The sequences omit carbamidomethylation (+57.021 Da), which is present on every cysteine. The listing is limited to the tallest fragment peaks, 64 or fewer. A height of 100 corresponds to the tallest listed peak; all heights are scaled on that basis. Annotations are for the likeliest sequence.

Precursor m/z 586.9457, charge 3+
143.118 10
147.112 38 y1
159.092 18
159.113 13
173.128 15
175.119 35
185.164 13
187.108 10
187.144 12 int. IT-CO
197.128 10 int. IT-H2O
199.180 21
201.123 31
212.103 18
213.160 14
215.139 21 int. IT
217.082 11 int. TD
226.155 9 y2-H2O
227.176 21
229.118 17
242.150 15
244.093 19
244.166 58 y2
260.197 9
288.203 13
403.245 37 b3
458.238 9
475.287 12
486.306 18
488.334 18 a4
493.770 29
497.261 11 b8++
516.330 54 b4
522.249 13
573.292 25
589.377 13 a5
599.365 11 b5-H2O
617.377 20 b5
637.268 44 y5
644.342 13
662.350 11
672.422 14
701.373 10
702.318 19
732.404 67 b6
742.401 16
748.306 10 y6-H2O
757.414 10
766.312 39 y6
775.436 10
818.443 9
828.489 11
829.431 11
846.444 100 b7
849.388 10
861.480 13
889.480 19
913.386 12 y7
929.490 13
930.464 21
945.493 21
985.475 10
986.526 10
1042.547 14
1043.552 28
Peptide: RVFITDNFEDMM[Oxidation]PK - uncertain, 60%; or RVFITDNFEDM[Oxidation]MPK - uncertain, 40%
Measured neutral mass: 1757.815 Da

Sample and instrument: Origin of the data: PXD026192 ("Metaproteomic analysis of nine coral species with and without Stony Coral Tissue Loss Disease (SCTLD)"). Recorded for this sample: organism: Meandrina meandrites; material: coral nubbin (tissue with skeleton). The peptides come from proteins digested with trypsin. Mass spectrometer used: Orbitrap Fusion Lumos.